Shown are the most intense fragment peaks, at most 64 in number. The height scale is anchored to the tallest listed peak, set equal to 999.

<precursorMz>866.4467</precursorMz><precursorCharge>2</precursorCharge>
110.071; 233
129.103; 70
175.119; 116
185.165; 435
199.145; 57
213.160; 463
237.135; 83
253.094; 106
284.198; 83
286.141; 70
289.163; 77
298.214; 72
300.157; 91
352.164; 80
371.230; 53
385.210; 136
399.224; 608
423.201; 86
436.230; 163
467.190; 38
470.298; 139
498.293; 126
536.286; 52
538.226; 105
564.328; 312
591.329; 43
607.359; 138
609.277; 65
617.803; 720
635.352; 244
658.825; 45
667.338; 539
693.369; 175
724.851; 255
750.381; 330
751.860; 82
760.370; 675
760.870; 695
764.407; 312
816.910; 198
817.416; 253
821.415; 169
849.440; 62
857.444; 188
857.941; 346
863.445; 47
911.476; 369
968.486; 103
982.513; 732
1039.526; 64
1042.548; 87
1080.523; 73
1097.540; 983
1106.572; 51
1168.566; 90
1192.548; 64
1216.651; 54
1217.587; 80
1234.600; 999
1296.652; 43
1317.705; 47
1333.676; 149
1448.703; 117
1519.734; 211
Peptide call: VIADVHDAFAEKFNR
Confidence: near certain, 99%
Elemental formula: C78H118N22O23
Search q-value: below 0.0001
Source protein: Pyruvate synthase subunit PorA (porA, Q6LX47)
Species: Methanococcus maripaludis
Neutral mass: 1730.879 Da
Stretches of unproven order: none
Fragment assignments: [(110.071, "immonium H"), (175.119, "y1"), (185.165, "a2"), (213.160, "b2"), (237.135, "int. VH"), (253.094, "int. HD"), (284.198, "b3"), (286.141, "int. ADV"), (289.163, "y2"), (300.157, "int. IAD"), (352.164, "int. DVH"), (371.230, "a4"), (399.224, "b4"), (423.201, "int. ADVH"), (436.230, "y3"), (467.190, "int. DVHD"), (470.298, "a5"), (498.293, "b5"), (564.328, "y4"), (607.359, "a6"), (617.803, "y10^2+"), (635.352, "b6"), (658.825, "y11-17^2+"), (667.338, "y11^2+"), (693.369, "y5"), (724.851, "y12^2+"), (750.381, "b7"), (751.860, "y13-17^2+"), (760.370, "y13^2+"), (760.870, "y13^2+ iso1"), (764.407, "y6"), (816.910, "y14^2+"), (817.416, "y14^2+ iso1"), (821.415, "b8"), (857.444, "parent-18^2+"), (857.941, "parent-17^2+"), (911.476, "y7"), (968.486, "b9"), (982.513, "y8"), (1039.526, "b10"), (1080.523, "y9-17"), (1097.540, "y9"), (1168.566, "b11"), (1234.600, "y10"), (1296.652, "b12"), (1333.676, "y11"), (1448.703, "y12"), (1519.734, "y13")]

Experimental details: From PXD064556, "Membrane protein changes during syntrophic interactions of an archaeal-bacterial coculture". The study's record names Nitratidesulfovibrio vulgaris str. Hildenborough and Methanococcus maripaludis S2. The digest was prepared with trypsin. MS2 spectra: HCD, acquired on Orbitrap Exploris 480.